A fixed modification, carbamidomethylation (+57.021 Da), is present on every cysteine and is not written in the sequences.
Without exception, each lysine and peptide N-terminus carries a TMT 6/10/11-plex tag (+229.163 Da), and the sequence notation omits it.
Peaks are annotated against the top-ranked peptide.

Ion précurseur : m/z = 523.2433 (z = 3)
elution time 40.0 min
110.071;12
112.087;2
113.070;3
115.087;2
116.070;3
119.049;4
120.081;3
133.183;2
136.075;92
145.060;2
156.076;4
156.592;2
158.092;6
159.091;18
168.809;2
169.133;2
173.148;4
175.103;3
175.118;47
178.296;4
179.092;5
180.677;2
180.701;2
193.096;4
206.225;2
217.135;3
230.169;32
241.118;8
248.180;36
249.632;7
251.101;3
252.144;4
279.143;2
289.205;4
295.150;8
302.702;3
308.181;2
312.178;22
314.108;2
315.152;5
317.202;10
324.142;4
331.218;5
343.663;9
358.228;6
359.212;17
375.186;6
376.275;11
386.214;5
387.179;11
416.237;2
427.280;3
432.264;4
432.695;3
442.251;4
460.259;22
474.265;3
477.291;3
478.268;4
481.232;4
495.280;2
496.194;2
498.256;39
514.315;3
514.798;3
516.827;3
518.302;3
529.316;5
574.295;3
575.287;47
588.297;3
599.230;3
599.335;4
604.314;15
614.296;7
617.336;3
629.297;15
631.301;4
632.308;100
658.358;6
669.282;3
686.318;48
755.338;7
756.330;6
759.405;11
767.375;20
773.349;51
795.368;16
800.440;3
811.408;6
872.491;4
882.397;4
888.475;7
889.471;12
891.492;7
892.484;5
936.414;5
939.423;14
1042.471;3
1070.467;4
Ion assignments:
  175.118 y1
  312.178 y2
  156.592 y2(2+)
  498.256 y3
  249.632 y3(2+)
  629.297 y4
  315.152 y4(2+)
  686.318 y5
  343.663 y5(2+)
  773.349 y6
  387.179 y6(2+)
  936.414 y7
  359.212 b1
  460.259 b2
  575.287 b3
  632.308 b4
  795.368 b5
  882.397 b6
  939.423 b7
  1070.467 b8
  158.092 y1-17
  295.150 y2-17
  481.232 y3-17
  241.118 y3-17(2+)
  755.338 y6-18
  756.330 y6-17
  442.251 b2-18
  614.296 b4-18
  331.218 a1
  432.264 a2
  604.314 a4
  767.375 a5
  1042.471 a8
  145.060 int. SG
  251.101 int. YS
  324.142 int. WH
  110.071 immonium H
  112.087 immonium R-17
  136.075 immonium Y
  159.091 immonium W
  230.169 whole tag
Interpretation: ETN[Deamidated]GYSGMWHR
ID confidence: 0.99
Modified residues: deamidation on N3
Mass error: -0.5 ppm
Intensity explained: 74%
Bonds covered: 10 of 10
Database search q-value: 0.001
Protein's organism: Mus musculus
Precursor neutral mass: 1566.708 Da

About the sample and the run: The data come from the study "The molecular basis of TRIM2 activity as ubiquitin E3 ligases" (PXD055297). The study covers Homo sapiens and Mus musculus. Conditions of this sample: method: TMT isobaric labelling, high pH reversed-phase fractionation, nanoLC-MS/MS DDA; fraction: fraction 7. The protease used was trypsin. These are HCD spectra.